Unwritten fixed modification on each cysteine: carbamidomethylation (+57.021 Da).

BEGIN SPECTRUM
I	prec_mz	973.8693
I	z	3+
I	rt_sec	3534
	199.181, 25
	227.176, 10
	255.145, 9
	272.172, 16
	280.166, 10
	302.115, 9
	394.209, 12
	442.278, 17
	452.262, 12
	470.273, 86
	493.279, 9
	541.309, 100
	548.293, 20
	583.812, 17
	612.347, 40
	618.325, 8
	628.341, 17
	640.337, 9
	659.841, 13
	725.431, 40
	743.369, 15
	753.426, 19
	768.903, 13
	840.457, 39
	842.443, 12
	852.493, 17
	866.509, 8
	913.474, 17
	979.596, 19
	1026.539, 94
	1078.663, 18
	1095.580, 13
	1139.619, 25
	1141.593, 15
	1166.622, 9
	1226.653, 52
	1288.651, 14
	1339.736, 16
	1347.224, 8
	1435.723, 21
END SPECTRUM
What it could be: {"LLPDGRTLIVGGEASTLSIWDLAAPTPR": "99%"}
Mods: none; Elemental formula: C131H215N35O40; Precursor error: -0.2 ppm; Matched intensity: 70%; Cleavages seen: 15 of 27; Taxon: Homo sapiens; Observed mass: 2918.586 Da; Order taken from the database: P3-T7, G11-T16, P25-T26, P27-R28
Fragment matches:
mz,ion
199.181,a(2)
227.176,b(2)
255.145,y(2)-NH3
272.172,y(2)
302.115,int(WD)
452.262,y(4)-H2O
470.273,y(4)
541.309,y(5)
612.347,y(6)
725.431,y(7)
753.426,b(7)
840.457,y(8)
866.509,b(8)
979.596,b(9)
1026.539,y(9)
1078.663,b(10)
1139.619,y(10)
1226.653,y(11)
1339.736,y(12)
1347.224,y(26)²⁺

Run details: The sample comes from Homo sapiens. The peptides come from proteins digested with trypsin. Fragmentation mode: HCD.